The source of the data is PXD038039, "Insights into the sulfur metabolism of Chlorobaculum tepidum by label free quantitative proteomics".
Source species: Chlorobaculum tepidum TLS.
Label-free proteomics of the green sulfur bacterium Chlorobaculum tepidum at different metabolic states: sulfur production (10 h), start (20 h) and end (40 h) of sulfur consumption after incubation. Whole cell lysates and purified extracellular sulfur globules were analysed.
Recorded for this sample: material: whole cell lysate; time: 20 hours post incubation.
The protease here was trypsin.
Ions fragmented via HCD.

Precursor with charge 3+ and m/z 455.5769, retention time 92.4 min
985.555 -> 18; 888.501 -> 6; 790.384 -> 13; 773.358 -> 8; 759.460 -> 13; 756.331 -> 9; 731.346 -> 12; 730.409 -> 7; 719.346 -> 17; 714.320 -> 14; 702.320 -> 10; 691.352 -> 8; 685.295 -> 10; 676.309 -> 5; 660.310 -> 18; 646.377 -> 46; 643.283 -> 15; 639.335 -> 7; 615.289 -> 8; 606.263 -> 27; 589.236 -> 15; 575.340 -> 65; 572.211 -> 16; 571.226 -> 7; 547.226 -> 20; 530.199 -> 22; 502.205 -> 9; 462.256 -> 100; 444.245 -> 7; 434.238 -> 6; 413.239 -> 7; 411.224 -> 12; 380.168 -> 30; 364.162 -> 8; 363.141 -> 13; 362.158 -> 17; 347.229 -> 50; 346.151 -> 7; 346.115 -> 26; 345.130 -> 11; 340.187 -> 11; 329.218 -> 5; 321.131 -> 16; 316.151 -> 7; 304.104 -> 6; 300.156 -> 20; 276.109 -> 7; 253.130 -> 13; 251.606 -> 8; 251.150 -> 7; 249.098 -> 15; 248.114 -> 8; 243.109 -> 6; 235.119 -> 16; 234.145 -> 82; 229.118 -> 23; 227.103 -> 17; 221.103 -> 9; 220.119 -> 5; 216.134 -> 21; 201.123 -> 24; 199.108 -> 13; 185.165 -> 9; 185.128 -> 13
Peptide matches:
1) NQHPELAIDLSK | secure
Elemental formula: C59H97N17O20
Mass error: -0.5 ppm
Explained intensity: 70%
Cleavages seen: 9 of 11
Source protein: Pentapeptide repeat family protein (CT2067, Q8KAT8)
Location: 46-57
Neutral mass: 1363.709 Da
Residues whose order the peaks leave open: N1-Q2, S11-K12
Peak labels:
985.555 -> 18 "y9"; 888.501 -> 6 "y8"; 790.384 -> 13 "b7"; 773.358 -> 8 "b7-NH3"; 759.460 -> 13 "y7"; 756.331 -> 9 "?"; 731.346 -> 12 "?"; 730.409 -> 7 "?"; 719.346 -> 17 "b6"; 714.320 -> 14 "?"; 702.320 -> 10 "b6-NH3"; 691.352 -> 8 "a6"; 685.295 -> 10 "?"; 676.309 -> 5 "?"; 660.310 -> 18 "?"; 646.377 -> 46 "y6"; 643.283 -> 15 "?"; 639.335 -> 7 "internal PELAID"; 615.289 -> 8 "?"; 606.263 -> 27 "b5"; 589.236 -> 15 "b5-NH3"; 575.340 -> 65 "y5"; 572.211 -> 16 "?"; 571.226 -> 7 "?"; 547.226 -> 20 "?"; 530.199 -> 22 "?"; 502.205 -> 9 "?"; 462.256 -> 100 "y4"; 444.245 -> 7 "y4-H2O"; 434.238 -> 6 "?"; 413.239 -> 7 "internal LAID"; 411.224 -> 12 "internal PELA"; 380.168 -> 30 "b3"; 364.162 -> 8 "internal HPE"; 363.141 -> 13 "b3-NH3"; 362.158 -> 17 "b3-H2O"; 347.229 -> 50 "y3"; 346.151 -> 7 "internal HPE-H2O"; 346.115 -> 26 "?"; 345.130 -> 11 "?"; 340.187 -> 11 "internal PEL"; 329.218 -> 5 "y3-H2O"; 321.131 -> 16 "?"; 316.151 -> 7 "internal DLS"; 304.104 -> 6 "?"; 300.156 -> 20 "internal AID"; 276.109 -> 7 "?"; 253.130 -> 13 "?"; 251.606 -> 8 "?"; 251.150 -> 7 "?"; 249.098 -> 15 "?"; 248.114 -> 8 "?"; 243.109 -> 6 "b2"; 235.119 -> 16 "internal HP"; 234.145 -> 82 "y2"; 229.118 -> 23 "internal ID"; 227.103 -> 17 "internal PE"; 221.103 -> 9 "?"; 220.119 -> 5 "?"; 216.134 -> 21 "y2-H2O"; 201.123 -> 24 "internal LS"; 199.108 -> 13 "internal PE-CO"; 185.165 -> 9 "?"; 185.128 -> 13 "internal LA"